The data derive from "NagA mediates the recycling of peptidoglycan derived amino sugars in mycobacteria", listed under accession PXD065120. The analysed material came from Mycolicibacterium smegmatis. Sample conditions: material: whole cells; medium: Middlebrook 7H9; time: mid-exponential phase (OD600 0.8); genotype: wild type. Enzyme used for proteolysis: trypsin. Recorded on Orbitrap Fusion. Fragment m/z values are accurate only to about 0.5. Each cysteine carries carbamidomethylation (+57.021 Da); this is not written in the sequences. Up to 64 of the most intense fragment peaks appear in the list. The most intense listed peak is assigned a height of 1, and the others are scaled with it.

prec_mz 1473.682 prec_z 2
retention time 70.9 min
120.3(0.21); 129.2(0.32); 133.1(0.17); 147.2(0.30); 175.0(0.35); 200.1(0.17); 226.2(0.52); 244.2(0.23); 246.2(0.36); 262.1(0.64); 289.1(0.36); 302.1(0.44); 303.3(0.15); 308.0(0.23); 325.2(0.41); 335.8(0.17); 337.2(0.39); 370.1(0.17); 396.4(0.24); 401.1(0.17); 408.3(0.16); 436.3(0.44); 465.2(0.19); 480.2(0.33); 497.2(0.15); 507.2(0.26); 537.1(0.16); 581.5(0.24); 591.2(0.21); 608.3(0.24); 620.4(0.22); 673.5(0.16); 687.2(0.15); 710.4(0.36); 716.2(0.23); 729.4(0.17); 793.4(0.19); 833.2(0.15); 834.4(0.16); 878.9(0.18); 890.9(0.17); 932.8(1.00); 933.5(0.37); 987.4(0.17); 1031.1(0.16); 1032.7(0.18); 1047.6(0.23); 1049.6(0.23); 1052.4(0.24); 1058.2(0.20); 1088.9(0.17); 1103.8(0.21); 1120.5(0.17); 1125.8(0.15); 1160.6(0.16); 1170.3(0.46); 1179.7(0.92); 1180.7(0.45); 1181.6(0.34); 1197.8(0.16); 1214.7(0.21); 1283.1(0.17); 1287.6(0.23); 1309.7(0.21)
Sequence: ATFCQPQVASFGLTEEQARDEGYDVK
Confidence: high, 90%
PTMs: only the fixed ones
Elemental formula: C127H192N34O45S
Calculated monoisotopic mass: 2945.3502 Da
Bond coverage: 10 of 25
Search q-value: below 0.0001
Source protein: Dihydrolipoyl dehydrogenase (lpd, I7FX95)
Residues: 348-373
Precursor neutral mass: 2945.349 Da
Peak identities: 120.3 (imm(F)), 129.2 (y1-H2O), 147.2 (y1), 246.2 (y2), 302.1 (b3-H2O), 480.2 (b4), 581.5 (y5), 591.2 (b5-NH3), 608.3 (b5), 687.2 (b6-H2O), 710.4 (y6), 833.2 (b7), 932.8 (b8), 1052.4 (y9), 1170.3 (y21++), 1309.7 (y11)